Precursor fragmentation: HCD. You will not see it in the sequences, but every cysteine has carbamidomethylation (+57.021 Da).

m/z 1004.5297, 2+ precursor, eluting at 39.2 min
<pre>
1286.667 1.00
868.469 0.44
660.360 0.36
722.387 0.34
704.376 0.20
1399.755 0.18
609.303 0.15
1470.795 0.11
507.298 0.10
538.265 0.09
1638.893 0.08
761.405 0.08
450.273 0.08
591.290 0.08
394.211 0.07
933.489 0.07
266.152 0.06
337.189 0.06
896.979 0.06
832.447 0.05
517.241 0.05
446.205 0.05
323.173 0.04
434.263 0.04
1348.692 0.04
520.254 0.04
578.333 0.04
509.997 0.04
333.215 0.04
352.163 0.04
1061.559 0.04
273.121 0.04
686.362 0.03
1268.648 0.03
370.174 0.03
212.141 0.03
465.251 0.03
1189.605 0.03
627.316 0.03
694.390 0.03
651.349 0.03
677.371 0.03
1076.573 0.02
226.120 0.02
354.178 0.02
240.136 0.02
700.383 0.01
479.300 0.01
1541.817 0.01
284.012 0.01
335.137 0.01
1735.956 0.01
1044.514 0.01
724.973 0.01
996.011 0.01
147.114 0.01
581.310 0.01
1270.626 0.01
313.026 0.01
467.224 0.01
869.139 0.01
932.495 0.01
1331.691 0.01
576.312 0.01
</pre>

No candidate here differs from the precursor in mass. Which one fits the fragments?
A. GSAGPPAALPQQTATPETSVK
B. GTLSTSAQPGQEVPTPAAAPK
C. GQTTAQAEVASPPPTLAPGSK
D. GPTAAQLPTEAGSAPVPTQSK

A - GSAGPPAALPQQTATPETSVK. Matched ions (b and y): 25 for A, 1 for B, 2 for C and 1 for D.

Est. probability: 99%
Ions assigned:
1286.667,y12
868.469,y17^2+
660.360,y6
722.387,b9
704.376,b9-18
1399.755,y13
609.303,b8
1470.795,y14
538.265,b7
1638.893,y16
761.405,y7
450.273,int(PPAAL)
591.290,b8-18
933.489,y9
266.152,int(PPA)
337.189,int(PPAA)
896.979,y18^2+
832.447,y8
323.173,int(AGPP)
434.263,y4
1348.692,b15
520.254,b7-18
578.333,int(PAALPQ)
333.215,y3
352.163,b5-18
1061.559,y10
273.121,b4
1268.648,y12-18
370.174,b5
1189.605,y11
627.316,int(PQQTAT)
694.390,a9
226.120,int(PQ)
354.178,int(PQQ)
240.136,int(PAA)
700.383,y13^2+
1541.817,y15
1044.514,y10-17
996.011,precursor-17^2+
147.114,y1
581.310,a8
467.224,b6
932.495,y19^2+